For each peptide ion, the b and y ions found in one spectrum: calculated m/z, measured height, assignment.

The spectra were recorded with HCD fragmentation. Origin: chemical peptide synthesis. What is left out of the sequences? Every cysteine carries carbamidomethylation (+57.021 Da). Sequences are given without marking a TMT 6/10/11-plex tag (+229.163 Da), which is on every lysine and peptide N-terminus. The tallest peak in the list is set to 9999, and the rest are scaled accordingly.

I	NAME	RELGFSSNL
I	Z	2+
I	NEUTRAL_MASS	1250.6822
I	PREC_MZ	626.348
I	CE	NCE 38
# m/z	Intensität	Zuordnung
132.102	900	y(1)
246.145	1800	y(2)
333.177	400	y(3)
343.213	1000	b(4)^2+
386.271	1100	b(1)
416.748	1500	b(5)^2+
420.209	200	y(4)
460.264	2900	b(6)^2+
503.780	3701	b(7)^2+
515.314	800	b(2)
560.801	9999	b(8)^2+
624.299	100	y(6)
628.398	500	b(3)
685.419	700	b(4)
737.383	100	y(7)
832.488	1000	b(5)
919.520	600	b(6)
1006.552	900	b(7)
1120.595	800	b(8)

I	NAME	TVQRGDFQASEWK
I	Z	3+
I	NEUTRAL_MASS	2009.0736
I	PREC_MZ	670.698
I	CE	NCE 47
# m/z	Intensität	Zuordnung
331.218	7402	b(1)
357.727	900	b(4)^2+
376.276	9999	y(1)
430.286	7001	b(2)
443.751	8100	b(6)^2+
517.285	600	b(7)^2+
558.345	5000	b(3)
562.355	6201	y(2)
581.314	3000	b(8)^2+
616.833	900	b(9)^2+
660.349	800	b(10)^2+
691.398	1500	y(3)
771.467	700	b(5)
778.430	2199	y(4)
849.467	1800	y(5)
886.494	2199	b(6)
977.525	500	y(6)
1033.563	500	b(7)

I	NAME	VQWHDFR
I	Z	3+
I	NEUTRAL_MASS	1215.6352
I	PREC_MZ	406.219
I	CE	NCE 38
# m/z	Intensität	Zuordnung
175.119	1999	y(1)
287.640	1400	y(4)^2+
322.187	9999	y(2)
329.239	5000	b(1)
437.214	2099	y(3)
448.235	200	b(5)^2+
457.297	5000	b(2)
574.273	1100	y(4)
643.377	300	b(3)
760.353	200	y(5)

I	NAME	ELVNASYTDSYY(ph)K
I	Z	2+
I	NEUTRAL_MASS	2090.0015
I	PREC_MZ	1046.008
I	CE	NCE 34
# m/z	Intensität	Zuordnung
359.213	8598	b(1)
376.276	4199	y(1)
472.297	8900	b(2)
571.365	8398	b(3)
619.305	2900	y(2)
685.408	5600	b(4)
756.445	4799	b(5)
782.369	1300	y(3)
843.477	3000	b(6)
869.401	9398	y(4)
984.428	1700	y(5)
1006.541	9999	b(7)
1085.475	1999	y(6)
1107.588	800	b(8)
1222.615	3300	b(9)
1248.539	1200	y(7)
1335.571	1300	y(8)
1406.608	800	y(9)
1472.711	200	b(11)
1520.651	1000	y(10)
1619.719	400	y(11)
1732.803	300	y(12)

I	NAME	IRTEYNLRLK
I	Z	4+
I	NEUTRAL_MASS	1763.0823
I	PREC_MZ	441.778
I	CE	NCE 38
# m/z	Intensität	Zuordnung
250.181	1400	b(2)^2+
300.705	400	b(3)^2+
323.234	500	y(3)^2+
343.254	2099	b(1)
365.226	3401	b(4)^2+
376.276	8998	y(1)
379.776	1300	y(4)^2+
425.917	3100	b(8)^3+
436.798	3601	y(5)^2+
446.758	2600	b(5)^2+
463.612	300	b(9)^3+
474.619	700	y(9)^3+
489.360	8100	y(2)
503.780	9999	b(6)^2+
518.329	7099	y(6)^2+
560.322	3200	b(7)^2+
582.851	2600	y(7)^2+
633.374	2900	y(8)^2+
638.372	600	b(8)^2+
1006.552	800	b(6)

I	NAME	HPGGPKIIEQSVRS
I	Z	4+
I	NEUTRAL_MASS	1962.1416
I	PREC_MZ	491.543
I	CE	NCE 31
# m/z	Intensität	Zuordnung
184.118	400	b(1)^2+
232.645	100	b(2)^2+
261.155	1600	b(3)^2+
262.151	400	y(2)
288.659	100	y(5)^2+
289.666	1500	b(4)^2+
344.883	7699	b(6)^3+
361.219	600	y(3)
367.229	9901	b(1)
382.578	9999	b(7)^3+
409.722	100	y(7)^2+
420.273	2199	b(8)^3+
448.251	2099	y(4)
462.615	500	y(10)^3+
463.287	2600	b(9)^3+
481.622	300	y(11)^3+
505.973	700	b(10)^3+
516.821	1600	b(6)^2+
521.303	500	b(3)
532.981	7597	y(13)^3+
534.984	200	b(11)^3+
573.363	1700	b(7)^2+
576.310	3401	y(5)
578.325	1100	b(4)
629.905	800	b(8)^2+
644.893	700	y(9)^2+
693.419	1300	y(10)^2+
694.427	1000	b(9)^2+
705.353	6498	y(6)
721.930	1700	y(11)^2+
750.441	1200	y(12)^2+
798.967	300	y(13)^2+
818.437	2500	y(7)
931.521	400	y(8)

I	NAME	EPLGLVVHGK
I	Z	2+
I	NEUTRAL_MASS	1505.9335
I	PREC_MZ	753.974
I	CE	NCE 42
# m/z	Intensität	Zuordnung
359.213	9999	b(1)
376.276	6000	y(1)
433.297	9501	y(2)
456.266	1300	b(2)
569.350	1500	b(3)
570.356	7201	y(3)
626.371	3300	b(4)
669.424	6298	y(4)
739.455	3999	b(5)
768.493	1600	y(5)
838.524	3601	b(6)
881.577	400	y(6)
937.592	1400	b(7)
938.598	1300	y(7)
1074.651	500	b(8)
1148.735	1300	y(9)

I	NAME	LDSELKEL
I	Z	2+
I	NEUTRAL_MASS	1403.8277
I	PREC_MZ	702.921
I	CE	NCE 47
# m/z	Intensität	Zuordnung
343.254	3300	b(1)
458.281	9999	b(2)
545.313	3000	b(3)
572.853	400	b(6)^2+
618.402	2500	y(3)
637.374	200	b(7)^2+
674.356	8100	b(4)
731.486	1400	y(4)
787.440	2400	b(5)
860.529	200	y(5)
947.561	900	y(6)
1062.588	500	y(7)

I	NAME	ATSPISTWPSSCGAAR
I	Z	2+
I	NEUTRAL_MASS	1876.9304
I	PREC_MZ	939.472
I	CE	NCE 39
# m/z	Intensität	Zuordnung
175.119	6000	y(1)
246.156	700	y(2)
301.207	9999	b(1)
317.193	500	y(3)
374.215	1800	y(4)
402.255	8500	b(2)
489.287	8798	b(3)
534.245	900	y(5)
586.340	300	b(4)
621.277	1000	y(6)
699.424	3300	b(5)
708.309	700	y(7)
786.456	2900	b(6)
805.362	7597	y(8)
887.504	3401	b(7)
991.441	2400	y(9)
1073.583	1100	b(8)
1092.489	1600	y(10)
1179.521	2300	y(11)
1292.605	600	y(12)
1389.658	2900	y(13)
1476.690	1200	y(14)
1577.738	900	y(15)

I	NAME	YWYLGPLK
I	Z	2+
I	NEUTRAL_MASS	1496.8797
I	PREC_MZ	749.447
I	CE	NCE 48
# m/z	Intensität	Zuordnung
376.276	4599	y(1)
393.234	9999	b(1)
489.360	700	y(2)
579.313	4399	b(2)
586.413	2099	y(3)
643.434	2500	y(4)
742.376	2099	b(3)
756.518	600	y(5)
855.460	400	b(4)
912.482	300	b(5)
919.581	200	y(6)

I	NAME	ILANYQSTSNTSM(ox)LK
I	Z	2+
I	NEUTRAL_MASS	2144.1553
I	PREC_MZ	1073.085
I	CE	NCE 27
# m/z	Intensität	Zuordnung
343.254	9999	b(1)
376.276	8129	y(1)
456.338	8900	b(2)
489.360	3076	y(2)
527.375	8900	b(3)
636.395	1099	y(3)
641.418	5932	b(4)
723.427	1977	y(4)
804.482	5053	b(5)
809.901	330	y(12)^2+
824.475	1318	y(5)
901.961	659	y(14)^2+
932.540	5165	b(6)
938.518	1099	y(6)
1019.572	4065	b(7)
1025.550	2527	y(7)
1120.620	1099	b(8)
1126.598	1428	y(8)
1207.652	879	b(9)
1213.630	3186	y(9)
1321.695	659	b(10)
1341.688	1648	y(10)
1422.743	989	b(11)
1504.751	879	y(11)
1509.775	439	b(12)
1618.794	989	y(12)
1656.810	330	b(13)
1769.894	439	b(14)
1802.916	769	y(14)

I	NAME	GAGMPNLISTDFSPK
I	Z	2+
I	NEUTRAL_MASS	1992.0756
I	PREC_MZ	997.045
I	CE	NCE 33
# m/z	Intensität	Zuordnung
287.192	435	b(1)
358.229	870	b(2)
376.276	1305	y(1)
415.250	2174	b(3)
473.328	9999	y(2)
546.291	5219	b(4)
560.361	2174	y(3)
707.429	3479	y(4)
757.386	1305	b(6)
822.456	435	y(5)
870.471	2610	b(7)
923.504	435	y(6)
983.555	2174	b(8)
1010.536	3044	y(7)
1070.587	870	b(9)
1123.620	870	y(8)
1286.661	2174	b(11)
1433.730	870	b(12)
1447.799	2610	y(11)
1520.762	1305	b(13)

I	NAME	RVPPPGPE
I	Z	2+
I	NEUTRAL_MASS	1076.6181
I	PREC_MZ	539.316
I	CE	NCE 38
# m/z	Intensität	Zuordnung
245.113	9999	y(2)
302.135	1700	y(3)
340.226	8598	b(4)^2+
386.271	3601	b(1)
388.753	4799	b(5)^2+
399.187	2400	y(4)
417.263	3300	b(6)^2+
485.340	2300	b(2)
496.240	4599	y(5)
593.293	4899	y(6)
833.519	3798	b(6)